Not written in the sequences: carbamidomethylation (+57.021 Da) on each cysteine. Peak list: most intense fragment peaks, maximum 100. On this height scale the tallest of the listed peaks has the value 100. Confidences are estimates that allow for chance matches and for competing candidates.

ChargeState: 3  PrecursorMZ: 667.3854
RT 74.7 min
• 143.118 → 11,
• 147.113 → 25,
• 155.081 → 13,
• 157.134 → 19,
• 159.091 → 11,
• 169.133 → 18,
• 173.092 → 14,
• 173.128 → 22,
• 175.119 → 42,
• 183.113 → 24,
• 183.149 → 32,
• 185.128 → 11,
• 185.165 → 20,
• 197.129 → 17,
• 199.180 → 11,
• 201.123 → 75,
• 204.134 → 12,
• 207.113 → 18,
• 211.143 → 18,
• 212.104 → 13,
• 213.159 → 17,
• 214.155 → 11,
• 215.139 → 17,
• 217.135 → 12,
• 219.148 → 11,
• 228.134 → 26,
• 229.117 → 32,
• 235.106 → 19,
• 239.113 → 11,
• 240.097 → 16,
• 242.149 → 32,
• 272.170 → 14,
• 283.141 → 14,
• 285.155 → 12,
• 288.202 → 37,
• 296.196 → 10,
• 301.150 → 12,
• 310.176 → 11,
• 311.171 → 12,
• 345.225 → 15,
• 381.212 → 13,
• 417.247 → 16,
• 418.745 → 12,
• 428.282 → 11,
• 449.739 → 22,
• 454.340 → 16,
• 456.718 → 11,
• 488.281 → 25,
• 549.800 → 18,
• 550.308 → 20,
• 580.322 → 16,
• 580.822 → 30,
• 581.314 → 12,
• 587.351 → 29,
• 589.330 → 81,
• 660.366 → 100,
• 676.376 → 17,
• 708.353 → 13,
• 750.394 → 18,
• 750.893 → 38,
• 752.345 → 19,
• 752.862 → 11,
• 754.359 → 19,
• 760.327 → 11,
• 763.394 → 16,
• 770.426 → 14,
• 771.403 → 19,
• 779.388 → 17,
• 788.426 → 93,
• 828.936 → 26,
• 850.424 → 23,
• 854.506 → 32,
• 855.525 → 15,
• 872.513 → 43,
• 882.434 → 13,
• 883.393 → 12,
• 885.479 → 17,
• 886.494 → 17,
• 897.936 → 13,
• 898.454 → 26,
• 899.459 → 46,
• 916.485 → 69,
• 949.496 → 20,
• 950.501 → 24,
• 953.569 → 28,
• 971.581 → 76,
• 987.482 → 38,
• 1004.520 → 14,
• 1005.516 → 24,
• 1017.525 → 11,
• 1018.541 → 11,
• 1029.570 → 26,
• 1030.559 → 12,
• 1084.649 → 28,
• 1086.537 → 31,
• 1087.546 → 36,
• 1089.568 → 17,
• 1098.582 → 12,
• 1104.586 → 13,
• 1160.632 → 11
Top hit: KLLVTDTTVIQQATAELR (99%)
Chemical formula: C87H154N24O29
Monoisotopic mass: 1999.1314 Da
Error: +1.5 ppm
Share of listed intensity explained: 37%
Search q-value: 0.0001
Protein's organism: Nasonia vitripennis
Order not fixed by the main ion series: K1-V4, T5-T8
Assigned peaks: 169.13 b3-H2O++, 175.12 y1, 283.14 internal-QAT-H2O, 288.20 y2, 301.15 internal-QAT, 417.25 y3, 449.74 y8-H2O++, 454.34 b4, 488.28 y4, 589.33 y5, 660.37 y6, 770.43 y7-H2O, 771.40 y7-NH3, 788.43 y7, 854.51 b8-H2O, 872.51 b8, 899.46 y8-NH3, 916.49 y8, 953.57 b9-H2O, 971.58 b9, 1029.57 y9, 1084.65 b10

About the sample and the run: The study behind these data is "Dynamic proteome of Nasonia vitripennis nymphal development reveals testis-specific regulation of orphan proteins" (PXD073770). Taxonomy: Nasonia vitripennis. Tissues crushed in liquid nitrogen, lysed in PBS with 0.1% SDS and protease inhibitors; 15 µg short-run SDS-PAGE, single band in-gel reduced, alkylated, trypsin-digested; label-free nanoLC-MS/MS on Q Exactive HF. Cleavage enzyme: trypsin. Recorded on Q Exactive HF.